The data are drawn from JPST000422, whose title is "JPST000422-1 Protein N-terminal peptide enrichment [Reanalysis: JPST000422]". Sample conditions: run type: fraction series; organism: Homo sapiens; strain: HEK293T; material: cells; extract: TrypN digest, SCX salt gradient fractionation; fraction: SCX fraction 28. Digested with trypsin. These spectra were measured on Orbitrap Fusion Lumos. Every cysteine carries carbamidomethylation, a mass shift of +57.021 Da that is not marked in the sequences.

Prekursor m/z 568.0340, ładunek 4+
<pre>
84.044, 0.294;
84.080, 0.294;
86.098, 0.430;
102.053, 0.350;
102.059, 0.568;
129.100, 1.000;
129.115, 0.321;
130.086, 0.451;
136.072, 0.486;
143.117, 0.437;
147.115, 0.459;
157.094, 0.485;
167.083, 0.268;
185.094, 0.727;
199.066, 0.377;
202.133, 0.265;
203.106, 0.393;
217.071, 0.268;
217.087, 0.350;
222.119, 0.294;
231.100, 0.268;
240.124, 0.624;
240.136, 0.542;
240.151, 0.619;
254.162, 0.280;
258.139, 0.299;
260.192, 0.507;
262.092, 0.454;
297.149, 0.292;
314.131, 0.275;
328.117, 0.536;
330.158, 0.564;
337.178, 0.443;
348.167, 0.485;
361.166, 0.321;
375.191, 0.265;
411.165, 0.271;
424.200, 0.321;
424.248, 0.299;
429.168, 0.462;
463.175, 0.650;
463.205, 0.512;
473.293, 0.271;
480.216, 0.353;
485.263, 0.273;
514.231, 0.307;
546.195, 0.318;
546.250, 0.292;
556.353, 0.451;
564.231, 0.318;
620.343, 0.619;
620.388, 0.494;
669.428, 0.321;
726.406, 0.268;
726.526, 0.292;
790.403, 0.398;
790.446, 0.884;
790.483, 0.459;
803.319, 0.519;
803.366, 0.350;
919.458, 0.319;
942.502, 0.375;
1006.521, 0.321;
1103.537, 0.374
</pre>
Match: EKPSYDTETDPSEGLM[+15.9949]NVLK [high, 90%]
Molecular formula: C96H153N23O38S
Calculated mass: 2268.0468 Da
Error: +26.5 ppm
Share of listed intensity explained: 40%
Measured neutral mass: 2268.107 Da
Annotated peaks:
84.04	immonium E-H2O
84.08	immonium K-NH3
86.10	immonium L/I
102.05	a1
129.10	y1-H2O
130.09	y1-NH3
136.07	immonium Y
147.12	y1
240.14	b2-H2O
258.14	b2
260.19	y2
314.13	internal-TDP
337.18	b3-H2O
411.17	b7^2
424.20	b4-H2O
463.18	internal-PSYD
473.29	y4
620.34	y5
790.45	y7
803.37	b7-H2O
919.46	y8
942.50	y9-CH4SO
1006.52	y9
1103.54	y10